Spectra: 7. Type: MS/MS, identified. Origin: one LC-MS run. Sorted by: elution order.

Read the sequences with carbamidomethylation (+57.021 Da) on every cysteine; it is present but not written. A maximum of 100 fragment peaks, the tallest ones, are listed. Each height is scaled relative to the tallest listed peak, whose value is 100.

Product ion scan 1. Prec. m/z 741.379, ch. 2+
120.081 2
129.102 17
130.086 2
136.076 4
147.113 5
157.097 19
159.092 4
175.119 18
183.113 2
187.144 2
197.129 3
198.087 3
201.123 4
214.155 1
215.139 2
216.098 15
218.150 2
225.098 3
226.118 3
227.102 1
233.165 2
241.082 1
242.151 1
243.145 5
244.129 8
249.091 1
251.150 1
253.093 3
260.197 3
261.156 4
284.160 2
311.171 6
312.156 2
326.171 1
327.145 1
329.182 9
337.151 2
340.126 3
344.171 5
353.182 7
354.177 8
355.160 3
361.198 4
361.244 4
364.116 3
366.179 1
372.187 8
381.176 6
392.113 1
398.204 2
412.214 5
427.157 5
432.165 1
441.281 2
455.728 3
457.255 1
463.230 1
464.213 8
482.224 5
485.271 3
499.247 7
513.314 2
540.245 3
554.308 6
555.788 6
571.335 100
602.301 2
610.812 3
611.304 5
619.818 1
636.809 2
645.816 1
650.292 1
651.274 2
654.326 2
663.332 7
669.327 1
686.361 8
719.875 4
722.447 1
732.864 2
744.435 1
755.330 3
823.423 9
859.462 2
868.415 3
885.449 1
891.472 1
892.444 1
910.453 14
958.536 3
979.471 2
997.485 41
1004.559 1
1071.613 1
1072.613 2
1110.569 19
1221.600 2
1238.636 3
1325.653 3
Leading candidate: (carb)-LSQLSSHDPLWR, very high
Explained intensity: 76%; Bonds covered: 10 of 11; Taxon: Homo sapiens; Order taken from the database: P9-L10
Assigned peaks:
* 129.102 = a(1)+
* 157.097 = b(1)+
* 159.092 = W immonium
* 175.119 = y(1)+
* 183.113 = int(LS-H2O)
* 198.087 = int(SQ-H2O)
* 201.123 = int(LS)
* 214.155 = int(QL-CO)
* 216.098 = int(SQ)
* 225.098 = int(SH)
* 226.118 = b(2)-H2O+
* 242.151 = int(QL)
* 244.129 = b(2)+
* 253.093 = int(HD)
* 311.171 = int(SQL-H2O)
* 326.171 = int(DPL)
* 329.182 = int(SQL)
* 340.126 = int(SHD)
* 344.171 = y(2)-NH3+
* 354.177 = b(3)-H2O+
* 355.160 = b(3)-NH3+
* 361.198 = y(2)+
* 372.187 = b(3)+
* 412.214 = y(6)++
* 427.157 = int(SSHD)
* 455.728 = y(7)++
* 457.255 = y(3)-NH3+
* 463.230 = int(HDPL)
* 485.271 = b(4)+
* 499.247 = y(8)++
* 554.308 = y(4)-NH3+
* 555.788 = y(9)++
* 571.335 = y(4)+
* 610.812 = y(10)-H2O++
* 611.304 = y(10)-NH3++
* 619.818 = y(10)++
* 654.326 = b(11)++
* 663.332 = y(11)++
* 686.361 = y(5)+
* 732.864 = prec-NH3++
* 823.423 = y(6)+
* 892.444 = y(7)-H2O+
* 910.453 = y(7)+
* 979.471 = y(8)-H2O+
* 997.485 = y(8)+
* 1110.569 = y(9)+
* 1221.600 = y(10)-NH3+
* 1238.636 = y(10)+
* 1325.653 = y(11)+

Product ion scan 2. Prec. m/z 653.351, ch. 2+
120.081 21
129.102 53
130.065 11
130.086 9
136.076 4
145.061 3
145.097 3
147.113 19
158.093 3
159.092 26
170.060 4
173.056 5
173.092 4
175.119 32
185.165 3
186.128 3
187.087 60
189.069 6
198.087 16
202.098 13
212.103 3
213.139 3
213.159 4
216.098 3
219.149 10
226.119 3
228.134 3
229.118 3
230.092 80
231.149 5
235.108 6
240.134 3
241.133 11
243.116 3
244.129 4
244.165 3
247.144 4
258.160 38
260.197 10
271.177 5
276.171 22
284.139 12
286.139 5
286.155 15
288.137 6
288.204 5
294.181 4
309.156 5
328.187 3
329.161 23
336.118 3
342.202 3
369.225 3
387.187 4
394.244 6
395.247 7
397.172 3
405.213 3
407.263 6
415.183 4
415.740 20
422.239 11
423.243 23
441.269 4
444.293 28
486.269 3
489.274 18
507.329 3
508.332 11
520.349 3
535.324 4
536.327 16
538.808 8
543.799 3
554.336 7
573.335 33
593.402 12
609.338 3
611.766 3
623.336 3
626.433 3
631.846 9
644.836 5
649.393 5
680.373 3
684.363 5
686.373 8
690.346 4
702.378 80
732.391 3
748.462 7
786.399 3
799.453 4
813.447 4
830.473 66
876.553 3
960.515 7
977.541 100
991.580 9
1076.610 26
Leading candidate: (carb)-WVFKEEGVLR, very high
Explained intensity: 55%; Bonds covered: 8 of 9; Taxon: Homo sapiens; Order taken from the database: G7-V8
Assigned peaks:
* 120.081 = F immonium
* 158.093 = y(1)-NH3+
* 159.092 = W immonium
* 175.119 = y(1)+
* 185.165 = int(VL-CO)
* 202.098 = a(1)+
* 213.159 = int(VL)
* 219.149 = int(VF-CO)
* 230.092 = b(1)+
* 247.144 = int(VF)
* 271.177 = y(2)-NH3+
* 276.171 = int(FK)
* 286.139 = int(EGV)
* 288.204 = y(2)+
* 329.161 = b(2)+
* 387.187 = int(KEE)
* 405.213 = int(FKE)
* 415.183 = int(EEGV)
* 415.740 = y(7)++
* 444.293 = y(4)+
* 489.274 = y(8)++
* 538.808 = y(9)++
* 573.335 = y(5)+
* 644.836 = prec-NH3++
* 684.363 = y(6)-H2O+
* 702.378 = y(6)+
* 813.447 = y(7)-NH3+
* 830.473 = y(7)+
* 960.515 = y(8)-NH3+
* 977.541 = y(8)+
* 1076.610 = y(9)+

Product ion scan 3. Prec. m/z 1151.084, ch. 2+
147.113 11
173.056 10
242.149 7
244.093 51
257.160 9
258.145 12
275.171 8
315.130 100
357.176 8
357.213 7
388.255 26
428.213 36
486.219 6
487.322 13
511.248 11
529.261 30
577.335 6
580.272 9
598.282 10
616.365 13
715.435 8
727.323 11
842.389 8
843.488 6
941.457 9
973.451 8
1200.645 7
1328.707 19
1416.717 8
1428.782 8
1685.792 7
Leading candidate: (carb)-EAALTSEEVGADLEQVEVLQK, high
Explained intensity: 90%; Bonds covered: 14 of 20; Taxon: Homo sapiens; Order taken from the database: S6-V9, G10-A11, D12-E14
Assigned peaks:
* 147.113 = y(1)+
* 173.056 = b(1)+
* 242.149 = int(LQ)
* 244.093 = b(2)+
* 257.160 = y(2)-H2O+
* 258.145 = y(2)-NH3+
* 275.171 = y(2)+
* 315.130 = b(3)+
* 357.176 = int(EQV)
* 357.213 = int(AALT)
* 388.255 = y(3)+
* 428.213 = b(4)+
* 486.219 = int(DLEQ)
* 487.322 = y(4)+
* 511.248 = b(5)-H2O+
* 529.261 = b(5)+
* 598.282 = b(6)-H2O+
* 616.365 = y(5)+
* 715.435 = y(6)+
* 727.323 = b(7)-H2O+
* 843.488 = y(7)+
* 973.451 = b(9)+
* 1200.645 = y(10)+
* 1328.707 = y(12)+
* 1685.792 = b(16)+

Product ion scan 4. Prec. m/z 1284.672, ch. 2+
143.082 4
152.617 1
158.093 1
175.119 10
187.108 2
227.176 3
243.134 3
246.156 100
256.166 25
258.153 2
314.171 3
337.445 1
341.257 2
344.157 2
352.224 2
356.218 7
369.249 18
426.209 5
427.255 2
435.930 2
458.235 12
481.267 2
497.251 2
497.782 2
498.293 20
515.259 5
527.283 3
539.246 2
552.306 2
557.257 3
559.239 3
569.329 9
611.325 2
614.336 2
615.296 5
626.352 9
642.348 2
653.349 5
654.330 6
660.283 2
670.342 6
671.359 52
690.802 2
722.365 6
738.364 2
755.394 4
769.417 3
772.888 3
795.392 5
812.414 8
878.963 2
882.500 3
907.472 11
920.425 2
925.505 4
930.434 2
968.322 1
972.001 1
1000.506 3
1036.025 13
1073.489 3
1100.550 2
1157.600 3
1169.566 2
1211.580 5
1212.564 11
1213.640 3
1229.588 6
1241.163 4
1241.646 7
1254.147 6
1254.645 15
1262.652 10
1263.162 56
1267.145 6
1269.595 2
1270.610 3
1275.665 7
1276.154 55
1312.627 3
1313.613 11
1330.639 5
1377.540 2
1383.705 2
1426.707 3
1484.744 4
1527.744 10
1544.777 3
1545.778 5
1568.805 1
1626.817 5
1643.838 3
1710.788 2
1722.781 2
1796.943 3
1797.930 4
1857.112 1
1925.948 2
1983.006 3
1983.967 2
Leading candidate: (carb)-VLLEAGEGLVTITPTTGSDGRPDAR, very high
Explained intensity: 71%; Bonds covered: 19 of 24; Taxon: Homo sapiens; Order taken from the database: P14-T16, G17-D19, P22-D23
Assigned peaks:
* 143.082 = b(1)+
* 158.093 = y(1)-NH3+
* 175.119 = y(1)+
* 227.176 = int(LL)
* 243.134 = int(LE)
* 246.156 = y(2)+
* 256.166 = b(2)+
* 314.171 = int(LEA)
* 341.257 = a(3)+
* 344.157 = y(3)-NH3+
* 356.218 = int(LLE)
* 369.249 = b(3)+
* 426.209 = int(DGRP)
* 427.255 = int(LLEA)
* 458.235 = y(4)+
* 498.293 = b(4)+
* 559.239 = int(PTTGSD)
* 569.329 = b(5)+
* 614.336 = y(5)+
* 615.296 = y(12)++
* 626.352 = b(6)+
* 653.349 = y(6)-H2O+
* 654.330 = y(6)-NH3+
* 671.359 = y(6)+
* 722.365 = y(14)++
* 755.394 = b(7)+
* 772.888 = y(15)++
* 812.414 = b(8)+
* 878.963 = y(17)++
* 907.472 = y(18)++
* 925.505 = b(9)+
* 930.434 = y(9)+
* 972.001 = y(19)++
* 1000.506 = y(20)++
* 1036.025 = y(21)++
* 1100.550 = y(22)++
* 1211.580 = y(12)-H2O+
* 1212.564 = y(12)-NH3+
* 1213.640 = y(24)++
* 1229.588 = y(12)+
* 1275.665 = prec-H2O++
* 1276.154 = prec-NH3++
* 1312.627 = y(13)-H2O+
* 1313.613 = y(13)-NH3+
* 1330.639 = y(13)+
* 1426.707 = y(14)-NH3+
* 1527.744 = y(15)-NH3+
* 1544.777 = y(15)+
* 1545.778 = y(15)+ M+1
* 1626.817 = y(16)-NH3+
* 1643.838 = y(16)+
* 1925.948 = y(19)-NH3+

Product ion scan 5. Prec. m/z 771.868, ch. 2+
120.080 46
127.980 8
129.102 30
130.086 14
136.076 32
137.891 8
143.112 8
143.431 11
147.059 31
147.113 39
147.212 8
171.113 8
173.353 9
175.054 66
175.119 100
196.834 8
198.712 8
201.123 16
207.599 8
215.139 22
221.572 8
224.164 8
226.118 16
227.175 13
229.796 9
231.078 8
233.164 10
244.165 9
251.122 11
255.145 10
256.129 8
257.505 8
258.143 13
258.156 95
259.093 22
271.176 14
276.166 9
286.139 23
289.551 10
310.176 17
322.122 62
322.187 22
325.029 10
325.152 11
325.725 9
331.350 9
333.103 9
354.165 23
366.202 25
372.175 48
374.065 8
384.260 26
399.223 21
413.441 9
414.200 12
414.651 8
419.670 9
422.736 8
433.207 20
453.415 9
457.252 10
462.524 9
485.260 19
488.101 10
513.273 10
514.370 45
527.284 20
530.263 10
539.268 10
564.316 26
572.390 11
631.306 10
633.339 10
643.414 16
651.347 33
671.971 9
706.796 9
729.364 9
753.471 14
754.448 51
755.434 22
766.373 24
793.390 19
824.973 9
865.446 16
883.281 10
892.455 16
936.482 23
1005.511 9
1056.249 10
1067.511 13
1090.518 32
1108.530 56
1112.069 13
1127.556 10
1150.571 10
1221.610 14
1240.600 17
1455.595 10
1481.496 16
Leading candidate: (carb)-MFLGDAVDVFETR, very high
Explained intensity: 36%; Bonds covered: 9 of 12; Taxon: Homo sapiens; Order taken from the database: G4-D5, V9-E11
Assigned peaks:
* 120.080 = F immonium
* 147.059 = a(1)+
* 175.054 = b(1)+
* 175.119 = y(1)+
* 258.156 = y(2)-H2O+
* 276.166 = y(2)+
* 286.139 = int(LGD)
* 322.122 = b(2)+
* 433.207 = int(FLGD)
* 633.339 = y(5)-H2O+
* 651.347 = y(5)+
* 766.373 = y(6)+
* 865.446 = y(7)+
* 936.482 = y(8)+
* 1090.518 = y(10)-H2O+
* 1108.530 = y(10)+
* 1221.610 = y(11)+

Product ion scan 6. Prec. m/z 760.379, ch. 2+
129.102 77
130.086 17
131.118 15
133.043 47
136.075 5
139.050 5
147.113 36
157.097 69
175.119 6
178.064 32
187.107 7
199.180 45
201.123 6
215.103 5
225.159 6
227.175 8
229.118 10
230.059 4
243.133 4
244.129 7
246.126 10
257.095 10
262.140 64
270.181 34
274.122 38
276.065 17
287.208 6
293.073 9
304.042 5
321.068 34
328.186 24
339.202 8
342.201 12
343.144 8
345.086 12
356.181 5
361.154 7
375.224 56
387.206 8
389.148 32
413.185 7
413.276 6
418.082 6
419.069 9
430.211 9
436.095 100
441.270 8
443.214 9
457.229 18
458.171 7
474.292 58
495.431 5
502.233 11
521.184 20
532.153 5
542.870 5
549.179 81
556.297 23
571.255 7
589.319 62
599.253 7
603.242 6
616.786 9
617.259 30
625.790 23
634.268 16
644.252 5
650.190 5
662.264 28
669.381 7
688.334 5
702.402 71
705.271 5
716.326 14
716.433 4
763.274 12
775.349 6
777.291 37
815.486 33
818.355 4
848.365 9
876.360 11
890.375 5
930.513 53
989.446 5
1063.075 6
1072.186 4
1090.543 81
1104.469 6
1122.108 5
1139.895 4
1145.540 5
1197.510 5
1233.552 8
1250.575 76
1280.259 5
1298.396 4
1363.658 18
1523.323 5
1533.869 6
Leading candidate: (carb)-LICCDILDVLDK, very high
Explained intensity: 73%; Bonds covered: 11 of 11; Taxon: Homo sapiens; Order taken from the database: none
Assigned peaks:
* 129.102 = a(1)+
* 130.086 = y(1)-NH3+
* 133.043 = C(cam) immonium
* 147.113 = y(1)+
* 157.097 = b(1)+
* 187.107 = int(DV-CO)
* 199.180 = int(IL-CO)
* 201.123 = int(DI-CO)
* 215.103 = int(DV)
* 227.175 = int(IL)
* 229.118 = int(DI)
* 244.129 = y(2)-H2O+
* 246.126 = int(IC-CO)
* 262.140 = y(2)+
* 270.181 = b(2)+
* 274.122 = int(IC)
* 276.065 = int(CD)
* 293.073 = int(CC-CO)
* 321.068 = int(CC)
* 328.186 = int(LDV)
* 342.201 = int(DIL)
* 375.224 = y(3)+
* 389.148 = int(CDI)
* 430.211 = b(3)+
* 436.095 = int(CCD)
* 441.270 = int(ILDV)
* 443.214 = int(DVLD)
* 457.229 = int(DILD)
* 474.292 = y(4)+
* 502.233 = int(CDIL)
* 549.179 = int(ICCD)
* 589.319 = y(5)+
* 616.786 = y(10)-H2O++
* 625.790 = y(10)++
* 702.402 = y(6)+
* 705.271 = b(5)+
* 815.486 = y(7)+
* 818.355 = b(6)+
* 930.513 = y(8)+
* 1090.543 = y(9)+
* 1145.540 = b(9)+
* 1233.552 = y(10)-NH3+
* 1250.575 = y(10)+
* 1363.658 = y(11)+

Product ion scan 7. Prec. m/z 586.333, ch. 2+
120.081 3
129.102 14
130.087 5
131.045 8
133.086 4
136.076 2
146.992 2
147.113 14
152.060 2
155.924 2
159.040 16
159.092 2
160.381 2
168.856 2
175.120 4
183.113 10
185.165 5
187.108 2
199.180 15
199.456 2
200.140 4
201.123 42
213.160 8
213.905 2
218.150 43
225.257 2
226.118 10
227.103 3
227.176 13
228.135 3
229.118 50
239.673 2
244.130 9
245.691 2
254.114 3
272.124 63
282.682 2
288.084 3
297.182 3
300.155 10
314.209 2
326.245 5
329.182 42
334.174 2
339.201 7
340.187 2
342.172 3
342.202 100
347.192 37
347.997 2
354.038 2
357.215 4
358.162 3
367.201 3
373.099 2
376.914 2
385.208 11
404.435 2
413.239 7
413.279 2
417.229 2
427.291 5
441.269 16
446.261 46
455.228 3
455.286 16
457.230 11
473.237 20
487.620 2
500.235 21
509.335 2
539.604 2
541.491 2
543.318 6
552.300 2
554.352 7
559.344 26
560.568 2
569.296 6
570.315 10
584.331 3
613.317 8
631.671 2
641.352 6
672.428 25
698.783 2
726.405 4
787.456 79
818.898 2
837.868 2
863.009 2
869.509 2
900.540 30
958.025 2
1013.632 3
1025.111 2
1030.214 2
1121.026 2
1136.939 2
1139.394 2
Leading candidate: (carb)-DLLDLLVEAK, very high
Explained intensity: 79%; Bonds covered: 9 of 9; Order taken from the database: none
Assigned peaks:
* 129.102 = y(1)-H2O+
* 130.087 = y(1)-NH3+
* 131.045 = a(1)+
* 147.113 = y(1)+
* 159.040 = b(1)+
* 185.165 = int(LV-CO)
* 199.180 = int(LL-CO)
* 200.140 = y(2)-H2O+
* 201.123 = y(2)-NH3+
* 213.160 = int(LV)
* 218.150 = y(2)+
* 227.176 = int(LL)
* 229.118 = int(LD)
* 244.130 = a(2)+
* 254.114 = b(2)-H2O+
* 272.124 = b(2)+
* 300.155 = int(VEA)
* 326.245 = int(LLV)
* 329.182 = y(3)-H2O+
* 342.202 = int(LLD)
* 347.192 = y(3)+
* 357.215 = a(3)+
* 367.201 = b(3)-H2O+
* 385.208 = b(3)+
* 413.239 = int(LVEA)
* 441.269 = int(DLLV)
* 446.261 = y(4)+
* 455.286 = int(LLDL)
* 500.235 = b(4)+
* 559.344 = y(5)+
* 613.317 = b(5)+
* 672.428 = y(6)+
* 726.405 = b(6)+
* 787.456 = y(7)+
* 900.540 = y(8)+
* 1013.632 = y(9)+

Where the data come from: Biological source: Homo sapiens. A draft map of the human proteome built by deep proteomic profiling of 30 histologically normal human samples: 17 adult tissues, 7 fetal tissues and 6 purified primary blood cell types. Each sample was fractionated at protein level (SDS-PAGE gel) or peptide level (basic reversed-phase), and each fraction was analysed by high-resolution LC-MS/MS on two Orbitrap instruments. Experimental condition: clinical group: histologically normal; time: adult; material: CD4+ T cells; extract: basic reversed-phase peptide fractionation; method: basic reversed-phase fractionation, LTQ Orbitrap Elite; fraction: 21. Digestion: trypsin. For these spectra the fragmentation method was HCD.